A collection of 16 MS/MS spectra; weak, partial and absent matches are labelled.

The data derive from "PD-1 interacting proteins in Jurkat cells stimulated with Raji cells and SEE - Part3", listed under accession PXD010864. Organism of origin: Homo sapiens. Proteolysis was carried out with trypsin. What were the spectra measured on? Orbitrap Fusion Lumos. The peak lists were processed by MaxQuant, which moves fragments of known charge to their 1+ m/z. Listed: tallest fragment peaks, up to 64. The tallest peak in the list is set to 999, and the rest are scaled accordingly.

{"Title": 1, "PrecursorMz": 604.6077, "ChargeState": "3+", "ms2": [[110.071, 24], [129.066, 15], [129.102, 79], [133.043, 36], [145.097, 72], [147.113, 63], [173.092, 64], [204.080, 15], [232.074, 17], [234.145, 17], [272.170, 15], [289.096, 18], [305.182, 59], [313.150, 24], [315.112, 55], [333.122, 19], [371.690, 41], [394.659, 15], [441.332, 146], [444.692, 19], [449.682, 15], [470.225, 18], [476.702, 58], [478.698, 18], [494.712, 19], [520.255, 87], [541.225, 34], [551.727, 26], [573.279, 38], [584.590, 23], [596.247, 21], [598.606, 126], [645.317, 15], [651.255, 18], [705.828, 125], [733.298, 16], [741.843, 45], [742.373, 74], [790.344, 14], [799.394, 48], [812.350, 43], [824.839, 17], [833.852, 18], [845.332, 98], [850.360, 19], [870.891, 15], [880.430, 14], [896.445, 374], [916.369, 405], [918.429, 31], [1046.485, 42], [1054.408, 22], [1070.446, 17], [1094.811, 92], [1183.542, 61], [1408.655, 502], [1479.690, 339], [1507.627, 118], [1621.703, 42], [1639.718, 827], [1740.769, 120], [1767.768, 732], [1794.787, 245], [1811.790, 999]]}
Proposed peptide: none found
Observed mass: 1810.801 Da

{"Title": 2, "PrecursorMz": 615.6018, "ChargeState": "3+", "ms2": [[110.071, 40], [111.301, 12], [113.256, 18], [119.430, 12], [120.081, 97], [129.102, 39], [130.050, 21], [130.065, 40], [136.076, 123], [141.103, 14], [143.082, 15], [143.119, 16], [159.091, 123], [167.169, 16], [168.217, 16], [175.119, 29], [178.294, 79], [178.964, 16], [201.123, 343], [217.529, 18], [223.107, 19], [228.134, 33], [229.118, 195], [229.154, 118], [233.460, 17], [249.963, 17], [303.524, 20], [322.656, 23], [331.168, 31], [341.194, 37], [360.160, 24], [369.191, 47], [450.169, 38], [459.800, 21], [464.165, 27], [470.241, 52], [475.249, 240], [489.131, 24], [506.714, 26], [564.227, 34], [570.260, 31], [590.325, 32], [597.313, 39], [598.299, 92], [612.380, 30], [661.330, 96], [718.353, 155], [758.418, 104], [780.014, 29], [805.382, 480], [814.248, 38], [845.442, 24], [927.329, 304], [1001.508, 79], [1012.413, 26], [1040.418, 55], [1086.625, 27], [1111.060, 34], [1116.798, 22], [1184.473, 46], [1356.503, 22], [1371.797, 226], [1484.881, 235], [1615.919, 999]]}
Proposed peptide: unknown
Observed mass: 1843.784 Da

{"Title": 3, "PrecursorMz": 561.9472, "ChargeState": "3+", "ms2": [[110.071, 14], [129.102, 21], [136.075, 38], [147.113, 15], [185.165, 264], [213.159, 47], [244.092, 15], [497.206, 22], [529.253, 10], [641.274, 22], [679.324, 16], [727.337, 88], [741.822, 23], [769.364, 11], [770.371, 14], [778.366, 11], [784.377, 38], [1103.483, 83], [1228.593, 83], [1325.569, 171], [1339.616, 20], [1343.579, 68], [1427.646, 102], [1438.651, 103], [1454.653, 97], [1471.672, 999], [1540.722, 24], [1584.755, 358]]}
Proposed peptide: VINEPTAAALAYGLDK + a calcium ion in place of two protons (+37.947 Da) (site open) - 40%
Observed mass: 1682.820 Da
Peaks accounted for:
* 147.11 = y1 +K
* 1228.59 = y12
* 679.32 = y13++ +E
* 1471.67 = y14 +N
* 1584.76 = y15 +I
* 213.16 = b2 +VI
* 129.10 = y1-H2O
* 1339.62 = y13-H2O
* 1454.65 = y14-NH3
* 727.34 = y14-H2O++
* 784.38 = y15-NH3++
* 185.17 = a2
* 244.09 = int. NE
* 136.08 = immonium Y

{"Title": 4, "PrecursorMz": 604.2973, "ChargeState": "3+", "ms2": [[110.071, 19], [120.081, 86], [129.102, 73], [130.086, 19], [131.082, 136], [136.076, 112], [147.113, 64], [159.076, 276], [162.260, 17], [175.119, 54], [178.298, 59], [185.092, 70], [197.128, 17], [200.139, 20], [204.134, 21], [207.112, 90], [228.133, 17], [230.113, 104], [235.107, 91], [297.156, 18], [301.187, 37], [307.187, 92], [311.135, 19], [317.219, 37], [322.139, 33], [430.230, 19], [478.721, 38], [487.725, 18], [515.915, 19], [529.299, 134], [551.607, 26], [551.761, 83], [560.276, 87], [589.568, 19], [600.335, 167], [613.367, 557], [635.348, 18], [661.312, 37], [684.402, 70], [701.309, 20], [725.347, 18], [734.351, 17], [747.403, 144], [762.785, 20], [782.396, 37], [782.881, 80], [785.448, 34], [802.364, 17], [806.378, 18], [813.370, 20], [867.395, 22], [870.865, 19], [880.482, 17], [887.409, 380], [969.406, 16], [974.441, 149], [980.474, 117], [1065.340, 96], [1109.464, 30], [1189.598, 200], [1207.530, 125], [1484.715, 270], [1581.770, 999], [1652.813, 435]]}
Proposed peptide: SAAPSTLDSSSTAPAQLGK with a sodium ion in place of a proton (+21.982 Da) (unlocalised) - 90%
Observed mass: 1809.870 Da
Peaks accounted for:
* 147.11 = y1 +K
* 204.13 = y2 +G
* 317.22 = y3 +L
* 613.37 = y6 +PAQ
* 307.19 = y6++
* 684.40 = y7 +A
* 785.45 = y8 +T
* 1484.72 = y15
* 1581.77 = y16 +P
* 1652.81 = y17 +A
* 551.61 = y17+++
* 159.08 = b2 +SA
* 230.11 = b3 +A
* 129.10 = y1-H2O
* 130.09 = y1-NH3
* 734.35 = y15-NH3++
* 782.88 = y16-NH3++
* 1109.46 = b12-H2O
* 131.08 = a2
* 185.09 = int. PS
* 297.16 = int. PAQ

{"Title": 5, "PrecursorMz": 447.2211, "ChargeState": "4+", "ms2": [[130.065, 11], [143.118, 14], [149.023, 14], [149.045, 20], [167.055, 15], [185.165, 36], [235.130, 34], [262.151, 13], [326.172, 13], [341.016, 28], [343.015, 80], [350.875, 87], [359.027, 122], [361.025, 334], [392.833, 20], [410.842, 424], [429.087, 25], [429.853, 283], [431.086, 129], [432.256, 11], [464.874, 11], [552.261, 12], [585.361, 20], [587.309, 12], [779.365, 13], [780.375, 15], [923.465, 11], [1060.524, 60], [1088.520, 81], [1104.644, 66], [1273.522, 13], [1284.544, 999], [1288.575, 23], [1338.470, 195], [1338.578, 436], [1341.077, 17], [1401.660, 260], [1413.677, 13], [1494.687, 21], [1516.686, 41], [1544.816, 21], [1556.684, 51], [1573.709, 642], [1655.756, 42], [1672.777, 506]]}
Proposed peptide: unidentified
Observed mass: 1784.855 Da

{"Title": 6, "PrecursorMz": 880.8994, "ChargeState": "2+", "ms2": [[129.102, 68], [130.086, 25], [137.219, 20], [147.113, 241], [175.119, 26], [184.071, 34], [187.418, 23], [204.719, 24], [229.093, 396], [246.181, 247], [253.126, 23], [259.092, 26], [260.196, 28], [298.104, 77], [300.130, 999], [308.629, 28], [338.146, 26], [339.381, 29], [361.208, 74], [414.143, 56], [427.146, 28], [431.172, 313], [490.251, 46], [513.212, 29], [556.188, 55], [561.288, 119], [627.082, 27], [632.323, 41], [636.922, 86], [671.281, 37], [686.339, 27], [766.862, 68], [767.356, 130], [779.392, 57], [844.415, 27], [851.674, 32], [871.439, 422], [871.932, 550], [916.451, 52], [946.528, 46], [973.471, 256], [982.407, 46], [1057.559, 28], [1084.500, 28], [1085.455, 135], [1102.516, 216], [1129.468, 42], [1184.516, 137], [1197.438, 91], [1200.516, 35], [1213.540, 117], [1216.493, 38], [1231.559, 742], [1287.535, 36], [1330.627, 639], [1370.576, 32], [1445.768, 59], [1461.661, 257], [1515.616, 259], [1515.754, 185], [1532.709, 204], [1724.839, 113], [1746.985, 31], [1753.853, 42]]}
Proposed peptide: [Carbamidomethyl]-GNAMVEEGHFAAEDVK - 50%
Observed mass: 1759.784 Da
Peaks accounted for:
* 147.11 = y1 +K
* 246.18 = y2 +V
* 361.21 = y3 +D
* 490.25 = y4 +E
* 561.29 = y5 +A
* 632.32 = y6 +A
* 779.39 = y7 +F
* 916.45 = y8 +H
* 973.47 = y9 +G
* 1102.52 = y10 +E
* 1231.56 = y11 +E
* 1330.63 = y12 +V
* 1461.66 = y13 +M
* 1532.71 = y14 +A
* 766.86 = y14++
* 229.09 = b2 +[Carbamidomethyl]-GN
* 300.13 = b3 +A
* 431.17 = b4 +M
* 982.41 = b9
* 1129.47 = b10 +F
* 1200.52 = b11 +A
* 1515.62 = b14 +AED
* 129.10 = y1-H2O
* 130.09 = y1-NH3
* 1084.50 = y10-H2O
* 1213.54 = y11-H2O
* 414.14 = b4-NH3
* 513.21 = b5-NH3
* 259.09 = int. EE

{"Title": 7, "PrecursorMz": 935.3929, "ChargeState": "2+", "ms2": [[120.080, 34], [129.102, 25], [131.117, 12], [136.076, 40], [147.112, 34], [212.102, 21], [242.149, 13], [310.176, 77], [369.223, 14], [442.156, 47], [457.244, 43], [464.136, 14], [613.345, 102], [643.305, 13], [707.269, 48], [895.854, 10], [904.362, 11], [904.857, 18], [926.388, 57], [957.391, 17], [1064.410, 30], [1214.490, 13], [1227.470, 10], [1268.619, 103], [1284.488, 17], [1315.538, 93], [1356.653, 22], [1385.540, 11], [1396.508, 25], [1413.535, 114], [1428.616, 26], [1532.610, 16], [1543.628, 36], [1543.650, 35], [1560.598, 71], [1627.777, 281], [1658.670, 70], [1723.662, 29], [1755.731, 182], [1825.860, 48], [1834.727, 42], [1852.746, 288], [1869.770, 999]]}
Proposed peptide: NPDDITQEEYGEFYK with a sodium ion in place of a proton (+21.982 Da) (unlocalised) - 90%
Observed mass: 1868.771 Da
Peaks accounted for:
* 147.11 = y1 +K
* 310.18 = y2 +Y
* 457.24 = y3 +F
* 643.31 = y5 +GE
* 957.39 = y7 +E[Cation:Na]Y
* 1214.49 = y9 +QE
* 1315.54 = y10 +T
* 1428.62 = y11 +I
* 1543.65 = y12 +D
* 1658.67 = y13 +D
* 1755.73 = y14 +P
* 212.10 = b2 +NP
* 442.16 = b4 +DD
* 1064.41 = b9
* 1227.47 = b10 +Y
* 1284.49 = b11 +G
* 1413.54 = b12 +E
* 1560.60 = b13 +F
* 1723.66 = b14 +Y
* 129.10 = y1-H2O
* 1396.51 = b12-NH3
* 1385.54 = a12
* 1532.61 = a13
* 926.39 = parent-H2O++
* 1869.77 = parent
* 120.08 = immonium F
* 136.08 = immonium Y

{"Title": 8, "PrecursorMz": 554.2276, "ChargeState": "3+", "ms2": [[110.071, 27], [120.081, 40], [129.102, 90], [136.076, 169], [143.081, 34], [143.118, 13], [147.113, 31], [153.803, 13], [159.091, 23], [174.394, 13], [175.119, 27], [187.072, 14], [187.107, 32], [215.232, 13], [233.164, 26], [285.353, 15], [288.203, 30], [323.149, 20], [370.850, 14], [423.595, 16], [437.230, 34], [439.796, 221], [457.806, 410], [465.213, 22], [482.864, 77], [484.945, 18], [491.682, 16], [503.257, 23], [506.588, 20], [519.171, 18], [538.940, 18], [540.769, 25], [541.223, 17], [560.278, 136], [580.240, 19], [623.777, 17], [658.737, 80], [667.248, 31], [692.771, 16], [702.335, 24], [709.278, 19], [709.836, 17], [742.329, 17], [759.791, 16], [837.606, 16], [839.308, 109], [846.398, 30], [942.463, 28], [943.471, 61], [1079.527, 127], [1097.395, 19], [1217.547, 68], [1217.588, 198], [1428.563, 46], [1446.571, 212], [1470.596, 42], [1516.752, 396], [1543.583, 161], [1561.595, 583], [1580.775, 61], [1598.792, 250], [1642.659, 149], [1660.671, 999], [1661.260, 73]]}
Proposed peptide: VDIQTEDLEDGTC[Carbamidomethyl]K plus a calcium ion in place of two protons (+37.947 Da), site not determined - 90%
Observed mass: 1659.661 Da
Peaks accounted for:
* 147.11 = y1 +K
* 465.21 = y4 +GTC[Carbamidomethyl]
* 580.24 = y5 +D
* 709.28 = y6 +E
* 667.25 = y11++
* 1446.57 = y12 +I
* 482.86 = y12+++
* 1561.60 = y13 +D
* 839.31 = b7
* 129.10 = y1-H2O
* 658.74 = y11-NH3++
* 1428.56 = y12-H2O
* 1543.58 = y13-H2O
* 187.11 = a2
* 1660.67 = parent

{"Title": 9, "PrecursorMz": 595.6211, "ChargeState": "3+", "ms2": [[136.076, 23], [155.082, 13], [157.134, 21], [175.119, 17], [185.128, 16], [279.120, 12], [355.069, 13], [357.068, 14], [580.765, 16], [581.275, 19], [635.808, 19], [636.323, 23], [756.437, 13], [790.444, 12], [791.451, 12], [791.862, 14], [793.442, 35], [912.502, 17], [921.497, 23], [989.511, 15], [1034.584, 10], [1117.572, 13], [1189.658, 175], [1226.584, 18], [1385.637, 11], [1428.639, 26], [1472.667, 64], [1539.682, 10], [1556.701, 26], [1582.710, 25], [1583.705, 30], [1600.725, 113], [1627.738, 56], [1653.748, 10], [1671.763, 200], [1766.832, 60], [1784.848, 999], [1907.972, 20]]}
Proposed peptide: IAQSDYIPTQQDVLR plus a calcium ion in place of two protons (+37.947 Da), site not determined - 90%
Observed mass: 1783.841 Da
Peaks accounted for:
* 175.12 = y1 +R
* 635.81 = y10++
* 1385.64 = y11 +D
* 1472.67 = y12 +S
* 1600.73 = y13 +Q
* 1671.76 = y14 +A
* 185.13 = b2 +IA
* 1582.71 = y13-H2O
* 1583.71 = y13-NH3
* 791.86 = y13-H2O++
* 1653.75 = y14-H2O
* 157.13 = a2
* 1784.85 = parent
* 136.08 = immonium Y

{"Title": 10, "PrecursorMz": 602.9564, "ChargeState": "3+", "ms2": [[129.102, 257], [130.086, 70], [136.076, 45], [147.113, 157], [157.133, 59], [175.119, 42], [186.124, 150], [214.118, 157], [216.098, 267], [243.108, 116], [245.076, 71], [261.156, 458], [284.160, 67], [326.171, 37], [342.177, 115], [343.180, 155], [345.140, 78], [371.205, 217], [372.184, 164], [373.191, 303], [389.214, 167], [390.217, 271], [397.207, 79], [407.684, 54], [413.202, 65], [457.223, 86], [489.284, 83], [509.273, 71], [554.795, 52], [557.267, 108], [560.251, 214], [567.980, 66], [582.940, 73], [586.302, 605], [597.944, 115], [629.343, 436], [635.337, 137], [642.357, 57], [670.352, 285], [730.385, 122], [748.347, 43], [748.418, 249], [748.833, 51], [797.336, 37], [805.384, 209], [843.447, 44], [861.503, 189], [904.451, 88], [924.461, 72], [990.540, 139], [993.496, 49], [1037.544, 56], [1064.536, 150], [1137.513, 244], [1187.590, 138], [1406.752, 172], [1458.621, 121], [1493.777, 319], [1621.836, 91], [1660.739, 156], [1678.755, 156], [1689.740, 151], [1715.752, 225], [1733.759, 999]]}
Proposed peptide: DREVGIPPEQSLETAK, carrying a calcium ion in place of two protons (+37.947 Da) at an undetermined site - 40%
Observed mass: 1805.847 Da
Peaks accounted for:
* 147.11 = y1 +K
* 407.68 = y7++
* 1137.51 = y10 +PPE
* 557.27 = b5
* 670.35 = b6 +I
* 993.50 = b9 +PPE
* 1660.74 = b15
* 129.10 = y1-H2O
* 130.09 = y1-NH3
* 797.34 = y7-NH3
* 560.25 = y10-H2O++
* 642.36 = a6

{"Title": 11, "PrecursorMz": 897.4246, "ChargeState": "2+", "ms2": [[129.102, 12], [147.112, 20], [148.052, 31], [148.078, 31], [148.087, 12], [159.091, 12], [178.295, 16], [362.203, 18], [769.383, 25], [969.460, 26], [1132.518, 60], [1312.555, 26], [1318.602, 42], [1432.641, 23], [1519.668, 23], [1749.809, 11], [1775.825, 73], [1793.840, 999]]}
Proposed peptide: TELGRPDAEYWNSQK - 99%
Intensity explained: 86% | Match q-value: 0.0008 | Observed mass: 1792.835 Da
Peaks accounted for:
* 147.11 = y1 +K
* 362.20 = y3 +SQ
* 769.38 = b7
* 969.46 = b9 +AE
* 1132.52 = b10 +Y
* 1318.60 = b11 +W
* 1432.64 = b12 +N
* 1519.67 = b13 +S
* 129.10 = y1-H2O
* 1793.84 = parent
* 159.09 = immonium W

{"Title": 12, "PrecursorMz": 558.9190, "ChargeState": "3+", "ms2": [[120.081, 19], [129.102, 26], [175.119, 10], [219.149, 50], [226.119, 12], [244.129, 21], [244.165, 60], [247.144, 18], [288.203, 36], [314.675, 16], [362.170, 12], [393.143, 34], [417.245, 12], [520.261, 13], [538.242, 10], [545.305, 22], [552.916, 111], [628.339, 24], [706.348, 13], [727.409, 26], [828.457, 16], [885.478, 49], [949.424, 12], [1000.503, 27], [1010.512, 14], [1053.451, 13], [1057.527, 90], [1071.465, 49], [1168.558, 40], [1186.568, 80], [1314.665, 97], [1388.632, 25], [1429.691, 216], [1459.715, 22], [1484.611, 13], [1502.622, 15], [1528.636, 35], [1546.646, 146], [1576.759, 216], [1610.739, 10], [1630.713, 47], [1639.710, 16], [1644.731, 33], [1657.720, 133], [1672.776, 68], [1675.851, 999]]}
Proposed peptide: SRDTC[Carbamidomethyl]IVISGESGAGK plus a calcium ion in place of two protons (+37.947 Da), site not determined - 30%
Observed mass: 1673.735 Da
Peaks accounted for:
* 1528.64 = b15
* 129.10 = y1-H2O
* 552.92 = parent-H2O+++

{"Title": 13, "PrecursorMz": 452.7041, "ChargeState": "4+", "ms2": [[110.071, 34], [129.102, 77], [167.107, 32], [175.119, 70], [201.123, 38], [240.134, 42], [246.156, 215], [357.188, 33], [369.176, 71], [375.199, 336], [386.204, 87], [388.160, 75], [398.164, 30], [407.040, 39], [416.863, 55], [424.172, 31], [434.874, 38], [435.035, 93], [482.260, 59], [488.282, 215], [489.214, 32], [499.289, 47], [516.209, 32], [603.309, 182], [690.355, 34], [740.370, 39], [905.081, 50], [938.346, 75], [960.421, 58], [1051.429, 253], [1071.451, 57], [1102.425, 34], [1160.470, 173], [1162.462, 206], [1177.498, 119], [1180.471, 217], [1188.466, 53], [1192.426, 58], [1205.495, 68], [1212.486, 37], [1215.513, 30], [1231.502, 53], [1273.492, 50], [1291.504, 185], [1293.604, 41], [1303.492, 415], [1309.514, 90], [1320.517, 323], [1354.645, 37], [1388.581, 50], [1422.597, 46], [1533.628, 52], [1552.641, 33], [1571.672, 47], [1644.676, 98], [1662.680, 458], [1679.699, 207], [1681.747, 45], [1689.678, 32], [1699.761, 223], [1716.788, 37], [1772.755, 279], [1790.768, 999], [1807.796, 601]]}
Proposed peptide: KQELEEIC[Carbamidomethyl]HDLEAR with a calcium ion in place of two protons (+37.947 Da) (unlocalised) - 90%
Observed mass: 1806.787 Da
Peaks accounted for:
* 175.12 = y1 +R
* 246.16 = y2 +A
* 375.20 = y3 +E
* 488.28 = y4 +L
* 603.31 = y5 +D
* 740.37 = y6 +H
* 1180.47 = y9 +E[Cation:Ca]IC[Carbamidomethyl]
* 1309.51 = y10 +E
* 1422.60 = y11 +L
* 1679.70 = y13 +QE
* 386.20 = b3 +KQE
* 499.29 = b4 +L
* 398.16 = b6++ +EE[Cation:Ca]
* 1205.50 = b9 +IC[Carbamidomethyl]H
* 1320.52 = b10 +D
* 357.19 = y3-H2O
* 1162.46 = y9-H2O
* 1291.50 = y10-H2O
* 1533.63 = y12-H2O
* 1662.68 = y13-NH3
* 240.13 = b2-NH3
* 369.18 = b3-NH3
* 482.26 = b4-NH3
* 1188.47 = b9-NH3
* 1303.49 = b10-NH3
* 1177.50 = a9
* 1807.80 = parent
* 110.07 = immonium H

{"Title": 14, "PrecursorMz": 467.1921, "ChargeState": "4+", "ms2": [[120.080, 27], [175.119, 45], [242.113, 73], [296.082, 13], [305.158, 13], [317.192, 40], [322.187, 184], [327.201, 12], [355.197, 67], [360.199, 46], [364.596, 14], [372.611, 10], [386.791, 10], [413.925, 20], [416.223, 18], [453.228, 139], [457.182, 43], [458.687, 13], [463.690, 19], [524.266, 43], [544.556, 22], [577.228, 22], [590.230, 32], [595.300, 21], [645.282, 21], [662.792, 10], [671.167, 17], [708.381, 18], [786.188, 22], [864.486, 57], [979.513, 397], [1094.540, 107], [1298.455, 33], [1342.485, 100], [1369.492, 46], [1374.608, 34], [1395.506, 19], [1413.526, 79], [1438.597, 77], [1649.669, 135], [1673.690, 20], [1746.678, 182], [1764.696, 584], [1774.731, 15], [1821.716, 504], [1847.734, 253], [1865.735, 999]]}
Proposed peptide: TDC[Carbamidomethyl]DIEDDRLAAMFR, carrying a calcium ion in place of two protons (+37.947 Da) at an undetermined site - 90%
Observed mass: 1864.739 Da
Peaks accounted for:
* 175.12 = y1 +R
* 322.19 = y2 +F
* 453.23 = y3 +M
* 524.27 = y4 +A
* 595.30 = y5 +A
* 708.38 = y6 +L
* 864.49 = y7 +R
* 979.51 = y8 +D
* 1094.54 = y9 +D
* 1374.61 = y11 +IE[Cation:Ca]
* 1649.67 = y13 +C[Carbamidomethyl]D
* 1764.70 = y14 +D
* 1342.49 = b11
* 1413.53 = b12 +A
* 305.16 = y2-NH3
* 1746.68 = y14-H2O
* 1395.51 = b12-H2O
* 1865.74 = parent
* 120.08 = immonium F

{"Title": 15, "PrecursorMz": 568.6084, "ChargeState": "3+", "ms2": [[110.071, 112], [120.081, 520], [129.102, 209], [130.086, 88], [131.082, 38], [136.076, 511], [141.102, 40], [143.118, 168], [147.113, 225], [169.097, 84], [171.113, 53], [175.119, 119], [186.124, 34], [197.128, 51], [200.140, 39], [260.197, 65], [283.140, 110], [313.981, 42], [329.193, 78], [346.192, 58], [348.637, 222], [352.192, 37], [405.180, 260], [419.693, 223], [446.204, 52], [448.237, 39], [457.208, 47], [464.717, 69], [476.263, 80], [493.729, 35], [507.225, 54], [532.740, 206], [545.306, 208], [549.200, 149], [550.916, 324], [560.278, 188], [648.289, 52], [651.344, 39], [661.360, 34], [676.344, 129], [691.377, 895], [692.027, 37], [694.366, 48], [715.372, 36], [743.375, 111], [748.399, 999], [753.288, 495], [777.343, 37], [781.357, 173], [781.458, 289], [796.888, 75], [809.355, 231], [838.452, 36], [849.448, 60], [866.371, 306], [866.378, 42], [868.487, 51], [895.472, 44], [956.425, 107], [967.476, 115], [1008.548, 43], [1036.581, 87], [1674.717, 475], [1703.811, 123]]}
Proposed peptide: C[Carbamidomethyl]H[Carbamidomethyl]GHFGLFPANYVK - 35%; else C[Carbamidomethyl]HGH[Carbamidomethyl]FGLFPANYVK - 25%; else [Carbamidomethyl]-C[Carbamidomethyl]HGHFGLFPANYVK - 10%
Same sequence; the site is what is uncertain.
Observed mass: 1702.803 Da
Peaks accounted for (best match):
* 147.11 = y1 +K
* 691.38 = y6
* 346.19 = y6++
* 838.45 = y7 +F
* 476.26 = y8++ +L
* 1008.55 = y9 +G
* 549.20 = b4
* 348.64 = b5++ +F
* 753.29 = b6 +G
* 866.37 = b7 +L
* 507.23 = b8++ +F
* 648.29 = b11++ +PAN
* 129.10 = y1-H2O
* 130.09 = y1-NH3
* 1703.81 = parent
* 283.14 = int. PAN
* 446.20 = int. PANY
* 110.07 = immonium H
* 120.08 = immonium F
* 136.08 = immonium Y

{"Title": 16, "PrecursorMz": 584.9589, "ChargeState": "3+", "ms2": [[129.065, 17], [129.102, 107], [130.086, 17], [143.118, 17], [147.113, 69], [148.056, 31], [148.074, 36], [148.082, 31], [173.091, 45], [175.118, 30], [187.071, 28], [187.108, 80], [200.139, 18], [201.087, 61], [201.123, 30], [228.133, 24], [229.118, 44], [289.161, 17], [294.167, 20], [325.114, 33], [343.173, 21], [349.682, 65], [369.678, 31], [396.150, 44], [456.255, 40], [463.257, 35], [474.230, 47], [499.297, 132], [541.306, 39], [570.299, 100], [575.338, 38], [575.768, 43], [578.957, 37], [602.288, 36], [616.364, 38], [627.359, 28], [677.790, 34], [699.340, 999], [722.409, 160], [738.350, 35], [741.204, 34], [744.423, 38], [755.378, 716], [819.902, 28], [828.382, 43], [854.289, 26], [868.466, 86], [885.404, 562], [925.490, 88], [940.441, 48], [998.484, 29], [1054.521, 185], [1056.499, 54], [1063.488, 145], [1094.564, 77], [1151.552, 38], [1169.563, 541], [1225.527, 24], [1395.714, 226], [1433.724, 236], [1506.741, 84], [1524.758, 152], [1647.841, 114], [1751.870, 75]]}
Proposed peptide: RADLNQGIGEPQSPS[Formyl]R - 45%; else RADLNQGIGEPQS[Formyl]PSR - 45%
Same sequence; the site is what is uncertain.
Observed mass: 1751.855 Da
Peaks accounted for (best match):
* 175.12 = y1 +R
* 474.23 = y4 +SPS[Formyl]
* 602.29 = y5 +Q
* 699.34 = y6 +P
* 828.38 = y7 +E
* 885.40 = y8 +G
* 998.48 = y9 +I
* 343.17 = b3 +RAD
* 456.26 = b4 +L
* 570.30 = b5 +N
* 349.68 = b6++ +Q
* 755.38 = b7 +G
* 868.47 = b8 +I
* 925.49 = b9 +G
* 1054.52 = b10 +E
* 738.35 = b7-NH3
* 369.68 = b7-NH3++
* 578.96 = parent-H2O+++
* 187.07 = int. AD
* 200.14 = int. LN-CO
* 201.12 = int. DL-CO
* 228.13 = int. LN
* 229.12 = int. DL